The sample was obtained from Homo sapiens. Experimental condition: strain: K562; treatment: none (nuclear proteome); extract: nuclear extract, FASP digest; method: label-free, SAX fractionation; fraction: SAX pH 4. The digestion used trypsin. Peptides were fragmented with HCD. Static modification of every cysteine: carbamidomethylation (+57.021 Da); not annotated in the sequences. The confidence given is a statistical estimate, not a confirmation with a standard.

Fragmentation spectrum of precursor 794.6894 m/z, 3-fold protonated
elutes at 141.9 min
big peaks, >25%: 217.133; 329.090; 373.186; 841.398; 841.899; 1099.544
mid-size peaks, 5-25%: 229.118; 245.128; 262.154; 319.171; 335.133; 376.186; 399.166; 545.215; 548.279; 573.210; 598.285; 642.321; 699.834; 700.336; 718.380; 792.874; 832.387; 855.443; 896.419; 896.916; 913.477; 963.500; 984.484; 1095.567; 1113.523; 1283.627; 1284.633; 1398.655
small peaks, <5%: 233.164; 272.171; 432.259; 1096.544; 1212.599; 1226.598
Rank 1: [-17.0265]-QGCPFQPWDGLEEHSQALSGR
Posterior probability: 99%
Modified residues: cyclisation to pyroglutamate on the N-terminus
Formula: C103H148N30O34S
Share of listed intensity explained: 81%
Cleavages seen: 13 of 20
Source protein: DNA dC->dU-editing enzyme APOBEC-3B (APOBEC3B, Q9UH17)
Neutral mass: 2381.046 Da
Order not shown by the fragments: Q1-C3, P4-F5, S15-A17, S19-R21
Peak annotations:
y3	319.171
y4	432.259
y7	718.380
y8	855.443
y9	984.484
y10	1113.523
y11	1226.598
y12	1283.627
y12++	642.321
y13	1398.655
y13++	699.834
y14++	792.874
y15++	841.398
b3	329.090
b5	573.210
y15-H2O++	832.387
y16-H2O++	896.419
y16-NH3++	896.916
a5	545.215
internal PF-CO	217.133
internal PF	245.128
internal PFQ	373.186
internal PWD	399.166
y13++ isotope	700.336
y15++ isotope	841.899
y12 isotope	1284.633